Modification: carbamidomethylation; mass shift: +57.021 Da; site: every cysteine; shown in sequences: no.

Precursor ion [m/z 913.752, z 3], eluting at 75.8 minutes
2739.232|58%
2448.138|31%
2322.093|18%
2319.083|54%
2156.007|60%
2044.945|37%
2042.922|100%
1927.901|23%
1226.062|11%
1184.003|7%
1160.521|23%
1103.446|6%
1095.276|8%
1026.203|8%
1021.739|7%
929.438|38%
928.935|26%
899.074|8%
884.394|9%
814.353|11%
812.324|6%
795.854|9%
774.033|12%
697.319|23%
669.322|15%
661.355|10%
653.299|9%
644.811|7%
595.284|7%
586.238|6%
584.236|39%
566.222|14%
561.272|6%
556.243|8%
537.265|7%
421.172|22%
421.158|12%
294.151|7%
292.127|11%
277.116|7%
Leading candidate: SGFEYLDAPLGCTGHNSCPVWMLK - 0.90
PTMs: only the fixed ones | Molecular formula: C121H179N31O36S3 | Calculated mass: 2738.2291 Da | Share of listed intensity explained: 68% | Bond coverage: 6 of 23 | From protein: Putative acetyltransferase (SAMN05444388_102638, A0A1M5JQE5) | Position in protein: 136-159 | Protein's organism: Flavobacterium johnsoniae
Explained peaks:
2739.232|58% <prec>
2448.138|31% <y21>
2322.093|18% <n/a>
2319.083|54% <y20>
2156.007|60% <y19>
2044.945|37% <n/a>
2042.922|100% <y18>
1927.901|23% <y17>
1226.062|11% <n/a>
1184.003|7% <n/a>
1160.521|23% <n/a>
1103.446|6% <n/a>
1095.276|8% <n/a>
1026.203|8% <n/a>
1021.739|7% <n/a>
929.438|38% <y16++ isotope>
928.935|26% <y16++>
899.074|8% <n/a>
884.394|9% <n/a>
814.353|11% <n/a>
812.324|6% <n/a>
795.854|9% <n/a>
774.033|12% <n/a>
697.319|23% <b6>
669.322|15% <a6>
661.355|10% <n/a>
653.299|9% <n/a>
644.811|7% <n/a>
595.284|7% <n/a>
586.238|6% <n/a>
584.236|39% <b5>
566.222|14% <b5-H2O>
561.272|6% <n/a>
556.243|8% <a5>
537.265|7% <n/a>
421.172|22% <b4>
421.158|12% <n/a>
294.151|7% <n/a>
292.127|11% <b3>
277.116|7% <int(FE)>

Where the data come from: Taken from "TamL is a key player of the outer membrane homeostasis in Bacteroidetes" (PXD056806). Biological source: Flavobacterium johnsoniae. The sample: medium: CYE medium. enzyme=trypsin. MS/MS acquired on timsTOF Pro.